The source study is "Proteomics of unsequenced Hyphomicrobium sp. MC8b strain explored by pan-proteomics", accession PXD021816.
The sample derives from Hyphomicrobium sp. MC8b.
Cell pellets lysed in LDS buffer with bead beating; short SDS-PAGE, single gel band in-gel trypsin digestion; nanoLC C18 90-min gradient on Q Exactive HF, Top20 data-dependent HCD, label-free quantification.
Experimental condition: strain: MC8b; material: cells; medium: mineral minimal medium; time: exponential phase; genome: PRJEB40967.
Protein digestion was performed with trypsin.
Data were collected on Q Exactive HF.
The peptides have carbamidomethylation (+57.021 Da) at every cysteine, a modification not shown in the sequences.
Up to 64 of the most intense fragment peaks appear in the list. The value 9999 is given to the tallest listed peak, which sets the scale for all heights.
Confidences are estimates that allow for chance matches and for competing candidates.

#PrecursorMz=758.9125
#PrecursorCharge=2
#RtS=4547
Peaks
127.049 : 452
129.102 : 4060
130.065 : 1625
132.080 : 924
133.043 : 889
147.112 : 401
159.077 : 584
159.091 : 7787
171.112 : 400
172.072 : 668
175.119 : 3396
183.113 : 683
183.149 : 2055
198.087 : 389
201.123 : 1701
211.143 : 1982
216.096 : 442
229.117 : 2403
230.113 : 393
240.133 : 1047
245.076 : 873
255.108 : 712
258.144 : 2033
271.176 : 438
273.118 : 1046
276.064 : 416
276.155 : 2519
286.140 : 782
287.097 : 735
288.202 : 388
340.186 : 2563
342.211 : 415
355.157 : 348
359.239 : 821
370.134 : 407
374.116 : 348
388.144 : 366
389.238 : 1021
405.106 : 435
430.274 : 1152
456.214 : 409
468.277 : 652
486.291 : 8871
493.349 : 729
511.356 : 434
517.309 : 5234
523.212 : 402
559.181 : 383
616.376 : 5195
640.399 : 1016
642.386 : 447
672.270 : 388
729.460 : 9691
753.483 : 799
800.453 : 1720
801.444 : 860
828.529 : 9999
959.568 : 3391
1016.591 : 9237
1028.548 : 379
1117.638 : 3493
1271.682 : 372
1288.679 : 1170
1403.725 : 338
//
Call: LDGNTGMVLVSAAIR (0.99)
Modified residues: none; Explained intensity: 57%; Bond coverage: 14 of 14; Measured neutral mass: 1515.810 Da
Fragment assignments:
ion	m/z
y8	828.529
y7	729.460
y10	1016.591
y5	517.309
y6	616.376
y11	1117.638
y1	175.119
y9	959.568
b2	229.117
a3	258.144
a2	201.123
y4	430.274
internal GNT	273.118
y3	359.239
b3	286.140
internal DGN	287.097
internal GNT-H2O	255.108
internal GN	172.072
internal TG	159.077
internal NT	216.096
y2-NH3	271.176
y3-NH3	342.211
internal SAA	230.113
internal NT-H2O	198.087
y2	288.202
b7-NH3	672.270
y13-NH3	1271.682
internal DGNT	388.144
y14	1403.725